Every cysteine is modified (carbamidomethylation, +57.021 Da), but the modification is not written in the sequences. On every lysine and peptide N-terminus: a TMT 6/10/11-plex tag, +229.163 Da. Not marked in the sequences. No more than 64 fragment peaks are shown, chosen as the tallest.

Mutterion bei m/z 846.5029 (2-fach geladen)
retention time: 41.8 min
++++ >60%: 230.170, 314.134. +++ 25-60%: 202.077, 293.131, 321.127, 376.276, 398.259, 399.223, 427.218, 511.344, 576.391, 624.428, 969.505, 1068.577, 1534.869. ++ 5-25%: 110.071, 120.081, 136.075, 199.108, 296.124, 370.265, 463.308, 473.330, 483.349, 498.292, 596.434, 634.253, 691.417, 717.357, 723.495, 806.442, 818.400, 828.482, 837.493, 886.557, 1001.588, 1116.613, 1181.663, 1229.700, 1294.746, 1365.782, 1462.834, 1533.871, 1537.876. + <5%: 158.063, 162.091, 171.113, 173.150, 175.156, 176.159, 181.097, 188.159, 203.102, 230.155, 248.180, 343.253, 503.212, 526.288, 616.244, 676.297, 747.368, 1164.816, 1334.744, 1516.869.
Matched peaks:
m/z 376.28: y1
m/z 463.31: y2
m/z 576.39: y3
m/z 691.42: y4
m/z 806.44: y5
m/z 969.51: y6
m/z 1068.58: y7
m/z 1181.66: y8
m/z 1294.75: y9
m/z 1365.78: y10
m/z 398.26: b2
m/z 511.34: b3
m/z 624.43: b4
m/z 723.50: b5
m/z 886.56: b6
m/z 1001.59: b7
m/z 1116.61: b8
m/z 1229.70: b9
m/z 370.27: a2
m/z 483.35: a3
m/z 596.43: a4
m/z 837.49: precursor-H2O++
m/z 136.08: Imm-Y
m/z 230.17: cleaved tag
Best candidate: PALIVYDDLSK (0.99)
Molecular formula: C73[13C]8H132N14[15N]2O22 | Monoisotopic mass: 1690.9911 Da | Matched intensity: 47% | Backbone bonds with an ion: 10 of 10 | Measured neutral mass: 1690.991 Da

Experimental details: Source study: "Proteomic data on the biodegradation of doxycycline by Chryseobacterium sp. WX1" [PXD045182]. The sample analysed here came from Chryseobacterium sp. P567. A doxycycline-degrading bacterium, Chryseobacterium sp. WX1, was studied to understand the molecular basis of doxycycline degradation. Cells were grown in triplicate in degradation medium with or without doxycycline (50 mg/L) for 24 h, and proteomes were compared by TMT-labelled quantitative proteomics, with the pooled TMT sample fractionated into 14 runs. Sample conditions: strain: WX1; material: cells; time: 24 h; medium: doxycycline degradation medium. Protease: trypsin. Fragment spectra were generated by HCD and measured on Orbitrap Exploris 480.